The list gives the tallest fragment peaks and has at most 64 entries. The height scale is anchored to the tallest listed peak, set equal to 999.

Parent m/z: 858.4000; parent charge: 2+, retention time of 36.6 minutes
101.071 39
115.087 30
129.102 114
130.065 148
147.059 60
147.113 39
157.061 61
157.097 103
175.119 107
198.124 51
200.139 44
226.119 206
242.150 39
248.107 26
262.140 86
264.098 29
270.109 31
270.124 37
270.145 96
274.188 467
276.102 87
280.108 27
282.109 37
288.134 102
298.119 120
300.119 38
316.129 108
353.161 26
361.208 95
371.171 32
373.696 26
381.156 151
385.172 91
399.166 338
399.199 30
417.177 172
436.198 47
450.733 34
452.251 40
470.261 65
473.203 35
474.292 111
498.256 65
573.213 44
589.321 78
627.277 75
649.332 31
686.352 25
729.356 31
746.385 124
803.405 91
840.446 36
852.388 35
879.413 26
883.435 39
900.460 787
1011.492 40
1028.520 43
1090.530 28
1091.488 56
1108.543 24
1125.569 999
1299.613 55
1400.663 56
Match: [Carbamyl]-EWTMPQPGPPYDVR
Match probability: 99%
Alternative assignments: none
Formula: C77H110N20O23S
Precursor error: +4.7 ppm
Precursor neutral mass: 1714.785 Da
Residues whose order the peaks leave open: E1-M4, P10-D12
Fragment ions: 101.071 = Imm-Q; 175.119 = y1; 198.124 = int. PQ-CO; 226.119 = int. PQ; 270.124 = int. WT-H2O; 274.188 = y2; 288.134 = int. WT; 450.733 = y8++; 473.203 = int. PPYD; 573.213 = b4-H2O; 627.277 = int. PGPPYD; 649.332 = y5; 729.356 = y6-NH3; 746.385 = y6; 803.405 = y7; 883.435 = y8-NH3; 900.460 = y8; 1011.492 = y9-NH3; 1028.520 = y9; 1108.543 = y10-NH3; 1125.569 = y10

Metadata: The sample originates from Homo sapiens. The sample: clinical group: histologically normal; time: adult; material: heart; extract: SDS-PAGE gel protein fractionation; method: gel fractionation, LTQ Orbitrap Velos; fraction: 04. Digestion protease: trypsin. Fragmented using HCD.